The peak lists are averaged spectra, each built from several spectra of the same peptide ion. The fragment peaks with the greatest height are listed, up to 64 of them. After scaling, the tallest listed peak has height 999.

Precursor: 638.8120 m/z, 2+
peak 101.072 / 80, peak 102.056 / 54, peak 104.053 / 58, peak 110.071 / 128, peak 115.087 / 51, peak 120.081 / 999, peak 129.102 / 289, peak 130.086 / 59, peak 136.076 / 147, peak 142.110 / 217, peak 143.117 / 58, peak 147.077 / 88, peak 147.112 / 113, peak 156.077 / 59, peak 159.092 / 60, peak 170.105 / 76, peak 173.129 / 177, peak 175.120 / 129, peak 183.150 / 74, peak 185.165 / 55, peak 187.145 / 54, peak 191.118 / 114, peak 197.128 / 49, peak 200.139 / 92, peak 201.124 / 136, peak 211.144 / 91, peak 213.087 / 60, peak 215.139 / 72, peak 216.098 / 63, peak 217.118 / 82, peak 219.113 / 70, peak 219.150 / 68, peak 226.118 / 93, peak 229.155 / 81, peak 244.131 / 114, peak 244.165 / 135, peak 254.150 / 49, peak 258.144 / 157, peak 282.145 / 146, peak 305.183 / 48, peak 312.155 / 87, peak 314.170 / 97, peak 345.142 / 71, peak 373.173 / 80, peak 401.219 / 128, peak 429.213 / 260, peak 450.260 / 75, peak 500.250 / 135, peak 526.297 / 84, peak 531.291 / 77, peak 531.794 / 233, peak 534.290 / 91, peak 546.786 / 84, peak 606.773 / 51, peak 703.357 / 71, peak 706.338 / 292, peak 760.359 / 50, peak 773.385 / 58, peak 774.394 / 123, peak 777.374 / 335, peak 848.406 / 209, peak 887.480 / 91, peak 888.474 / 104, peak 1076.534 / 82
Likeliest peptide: Q(pyro)AVFAAGDGTASAK
Confidence: 0.99
PTMs: cyclisation to pyroglutamate on Q1 | Elemental formula: C55H85N15O20 | Monoisotopic mass: 1275.6095 Da | Order taken from the database: Q1-V3, G7-D8, G9-A11, S12-A13
Explained peaks:
peak 101.072 / 80 "none", peak 102.056 / 54 "none", peak 104.053 / 58 "none", peak 110.071 / 128 "none", peak 115.087 / 51 "none", peak 120.081 / 999 "immonium F", peak 129.102 / 289 "y1-H2O", peak 130.086 / 59 "y1-NH3", peak 136.076 / 147 "none", peak 142.110 / 217 "none", peak 143.117 / 58 "none", peak 147.077 / 88 "none", peak 147.112 / 113 "y1", peak 156.077 / 59 "none", peak 159.092 / 60 "none", peak 170.105 / 76 "none", peak 173.129 / 177 "none", peak 175.120 / 129 "none", peak 183.150 / 74 "none", peak 185.165 / 55 "none", peak 187.145 / 54 "none", peak 191.118 / 114 "none", peak 197.128 / 49 "none", peak 200.139 / 92 "y2-H2O", peak 201.124 / 136 "y2-NH3", peak 211.144 / 91 "none", peak 213.087 / 60 "none", peak 215.139 / 72 "none", peak 216.098 / 63 "none", peak 217.118 / 82 "none", peak 219.113 / 70 "none", peak 219.150 / 68 "none", peak 226.118 / 93 "none", peak 229.155 / 81 "none", peak 244.131 / 114 "none", peak 244.165 / 135 "none", peak 254.150 / 49 "a3", peak 258.144 / 157 "none", peak 282.145 / 146 "b3", peak 305.183 / 48 "y3", peak 312.155 / 87 "none", peak 314.170 / 97 "none", peak 345.142 / 71 "internal DGTA", peak 373.173 / 80 "none", peak 401.219 / 128 "a4", peak 429.213 / 260 "b4", peak 450.260 / 75 "none", peak 500.250 / 135 "b5", peak 526.297 / 84 "none", peak 531.291 / 77 "none", peak 531.794 / 233 "none", peak 534.290 / 91 "y6", peak 546.786 / 84 "none", peak 606.773 / 51 "none", peak 703.357 / 71 "none", peak 706.338 / 292 "y8", peak 760.359 / 50 "none", peak 773.385 / 58 "none", peak 774.394 / 123 "none", peak 777.374 / 335 "y9", peak 848.406 / 209 "y10", peak 887.480 / 91 "none", peak 888.474 / 104 "none", peak 1076.534 / 82 "y12-H2O"

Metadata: Sampled organism(s): Escherichia coli. Note that fragmentation was by HCD.